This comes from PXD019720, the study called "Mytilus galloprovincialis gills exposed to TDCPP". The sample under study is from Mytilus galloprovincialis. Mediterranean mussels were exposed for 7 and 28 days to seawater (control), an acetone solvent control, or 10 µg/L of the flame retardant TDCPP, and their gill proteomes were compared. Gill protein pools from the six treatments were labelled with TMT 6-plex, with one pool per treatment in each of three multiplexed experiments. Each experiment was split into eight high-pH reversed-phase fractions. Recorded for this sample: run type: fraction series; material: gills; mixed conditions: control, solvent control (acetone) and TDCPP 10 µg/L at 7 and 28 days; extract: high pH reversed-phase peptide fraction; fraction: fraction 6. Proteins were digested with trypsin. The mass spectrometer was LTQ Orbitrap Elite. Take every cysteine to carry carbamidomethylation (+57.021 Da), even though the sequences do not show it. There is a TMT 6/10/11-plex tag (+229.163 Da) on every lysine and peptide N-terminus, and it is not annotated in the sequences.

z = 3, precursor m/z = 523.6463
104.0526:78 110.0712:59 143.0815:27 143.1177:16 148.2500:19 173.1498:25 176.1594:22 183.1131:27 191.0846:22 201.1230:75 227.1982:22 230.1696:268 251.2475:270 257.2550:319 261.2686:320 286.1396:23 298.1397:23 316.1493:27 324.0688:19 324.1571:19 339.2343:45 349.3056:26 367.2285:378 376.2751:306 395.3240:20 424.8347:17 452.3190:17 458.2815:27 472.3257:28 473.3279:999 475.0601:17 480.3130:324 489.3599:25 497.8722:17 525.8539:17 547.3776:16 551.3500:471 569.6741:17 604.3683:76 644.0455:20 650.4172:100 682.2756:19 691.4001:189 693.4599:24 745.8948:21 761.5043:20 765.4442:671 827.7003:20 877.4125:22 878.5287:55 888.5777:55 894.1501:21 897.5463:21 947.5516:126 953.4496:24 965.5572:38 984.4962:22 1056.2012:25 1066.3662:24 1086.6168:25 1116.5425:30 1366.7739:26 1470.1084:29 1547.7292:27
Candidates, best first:
#1 HLAVDISMPK - 99%
PTMs: only the fixed ones
Calculated mass: 1567.9162 Da
Explained intensity: 71%
Cleavages seen: 9 of 9
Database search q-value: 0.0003
Protein: Large ribosomal subunit protein uL6 (MGAL_10B005528, A0A8B6D5A0)
Residues: 73-82
Observed mass: 1567.917 Da
Matched peaks: imm(M) 104.0526; imm(H) 110.0712; internal IS-H2O 183.1131; internal IS 201.1230; intact tag 230.1696; internal AVD 286.1396; internal DIS-H2O 298.1397; internal DIS 316.1493; a1 339.2343; b1 367.2285; y1 376.2751; a2 452.3190; y2 473.3279; b2 480.3130; b3 551.3500; y3 604.3683; b4 650.4172; y4 691.4001; b5 765.4442; b6 878.5287; b7-H2O 947.5516; b7 965.5572